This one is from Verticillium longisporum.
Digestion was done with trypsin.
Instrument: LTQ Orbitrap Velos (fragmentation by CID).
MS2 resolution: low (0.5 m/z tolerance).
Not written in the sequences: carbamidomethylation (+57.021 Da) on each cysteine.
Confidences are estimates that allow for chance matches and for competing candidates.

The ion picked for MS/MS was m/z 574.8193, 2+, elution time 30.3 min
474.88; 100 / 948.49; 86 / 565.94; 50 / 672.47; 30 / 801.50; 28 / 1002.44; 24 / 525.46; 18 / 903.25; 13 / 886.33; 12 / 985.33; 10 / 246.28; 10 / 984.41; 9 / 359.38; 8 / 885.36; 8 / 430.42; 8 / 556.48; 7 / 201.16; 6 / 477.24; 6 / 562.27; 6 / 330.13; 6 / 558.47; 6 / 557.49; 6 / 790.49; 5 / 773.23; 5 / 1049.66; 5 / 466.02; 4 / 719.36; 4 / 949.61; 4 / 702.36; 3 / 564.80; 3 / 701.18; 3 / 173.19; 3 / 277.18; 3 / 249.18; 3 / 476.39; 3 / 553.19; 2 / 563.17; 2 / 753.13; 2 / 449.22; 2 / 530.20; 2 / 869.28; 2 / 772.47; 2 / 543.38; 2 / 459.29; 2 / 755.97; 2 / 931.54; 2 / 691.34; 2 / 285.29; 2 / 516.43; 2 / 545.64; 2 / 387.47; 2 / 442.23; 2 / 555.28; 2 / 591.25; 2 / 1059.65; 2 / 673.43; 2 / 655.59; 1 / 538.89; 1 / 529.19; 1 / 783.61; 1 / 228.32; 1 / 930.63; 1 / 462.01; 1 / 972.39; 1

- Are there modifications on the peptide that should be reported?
  No modifications to list.

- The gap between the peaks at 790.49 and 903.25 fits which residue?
  Between the peaks lies a gap of 112.76, matching leucine or isoleucine (L/I), for which the residue mass is 113.08.

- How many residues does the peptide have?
  Residues: 10.

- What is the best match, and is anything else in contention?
  VTFENQALVK (prob. 99%)

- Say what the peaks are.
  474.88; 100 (y8^2) / 948.49; 86 (y8) / 565.94; 50 (parent-18^2) / 672.47; 30 (y6) / 801.50; 28 (y7) / 1002.44; 24 (b9) / 525.46; 18 (y9^2) / 903.25; 13 (b8) / 886.33; 12 (b8-17) / 985.33; 10 (?) / 246.28; 10 (y2) / 984.41; 9 (b9-18) / 359.38; 8 (y3) / 885.36; 8 (b8-18) / 430.42; 8 (y4) / 556.48; 7 (?) / 201.16; 6 (b2) / 477.24; 6 (b4) / 562.27; 6 (?) / 330.13; 6 (b3-18) / 558.47; 6 (y5) / 557.49; 6 (?) / 790.49; 5 (b7) / 773.23; 5 (?) / 1049.66; 5 (y9) / 466.02; 4 (?) / 719.36; 4 (b6) / 949.61; 4 (y8+i) / 702.36; 3 (b6-17) / 564.80; 3 (?) / 701.18; 3 (?) / 173.19; 3 (a2) / 277.18; 3 (?) / 249.18; 3 (?) / 476.39; 3 (?) / 553.19; 2 (?) / 563.17; 2 (?) / 753.13; 2 (?) / 449.22; 2 (a4) / 530.20; 2 (?) / 869.28; 2 (?) / 772.47; 2 (b7-18) / 543.38; 2 (?) / 459.29; 2 (?) / 755.97; 2 (?) / 931.54; 2 (?) / 691.34; 2 (?) / 285.29; 2 (?) / 516.43; 2 (?) / 545.64; 2 (?) / 387.47; 2 (?) / 442.23; 2 (?) / 555.28; 2 (?) / 591.25; 2 (?) / 1059.65; 2 (?) / 673.43; 2 (y6+i) / 655.59; 1 (?) / 538.89; 1 (?) / 529.19; 1 (?) / 783.61; 1 (?) / 228.32; 1 (?) / 930.63; 1 (?) / 462.01; 1 (?) / 972.39; 1 (?)

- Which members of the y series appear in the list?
  y2, y3, y4, y5, y6, y7, y8 and y9.